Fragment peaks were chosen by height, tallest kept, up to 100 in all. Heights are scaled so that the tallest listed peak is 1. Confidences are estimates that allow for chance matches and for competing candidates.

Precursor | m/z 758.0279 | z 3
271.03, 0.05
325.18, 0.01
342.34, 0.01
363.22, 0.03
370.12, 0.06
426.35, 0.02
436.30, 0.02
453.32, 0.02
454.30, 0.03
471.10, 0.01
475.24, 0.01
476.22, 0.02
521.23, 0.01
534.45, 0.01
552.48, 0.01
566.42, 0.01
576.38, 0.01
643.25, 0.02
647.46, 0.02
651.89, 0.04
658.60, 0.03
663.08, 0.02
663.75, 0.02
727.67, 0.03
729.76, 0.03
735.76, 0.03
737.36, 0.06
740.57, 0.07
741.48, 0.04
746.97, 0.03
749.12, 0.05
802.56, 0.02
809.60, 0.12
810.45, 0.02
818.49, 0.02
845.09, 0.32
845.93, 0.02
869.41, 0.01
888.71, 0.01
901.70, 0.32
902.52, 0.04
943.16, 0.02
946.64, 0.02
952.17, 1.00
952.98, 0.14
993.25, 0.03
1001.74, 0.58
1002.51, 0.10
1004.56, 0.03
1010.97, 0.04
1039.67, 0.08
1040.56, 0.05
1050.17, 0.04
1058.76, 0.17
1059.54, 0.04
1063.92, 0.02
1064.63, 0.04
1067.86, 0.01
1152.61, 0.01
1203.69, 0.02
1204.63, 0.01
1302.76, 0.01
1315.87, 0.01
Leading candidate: [Carbamidomethyl]-VNVTLAC[Carbamidomethyl]TEC[Carbamidomethyl]GDRNYITTK
ID confidence: 0.80
Not ruled out: something else (0.20)
Precursor neutral mass: 2271.062 Da
Marked peaks:
ion	m/z
b2	271.03
b3	370.12
b4-NH3	454.30
y13^2+	809.60
y14^2+	845.09
y15^2+	901.70
y16^2+	952.17
y17^2+	1001.74
y18^2+	1058.76

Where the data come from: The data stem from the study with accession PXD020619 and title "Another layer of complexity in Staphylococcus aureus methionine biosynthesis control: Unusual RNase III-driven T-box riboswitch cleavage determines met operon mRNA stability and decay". Sampled organism(s): Staphylococcus aureus subsp. aureus str. Newman. Sample details: strain: Newman; material: cells; medium: chemically defined medium without methionine; treatment: methionine addition after methionine deprivation; dose: 10 mM methionine. Protease: trypsin. Fragment masses are of low resolution, good to about 0.5 m/z.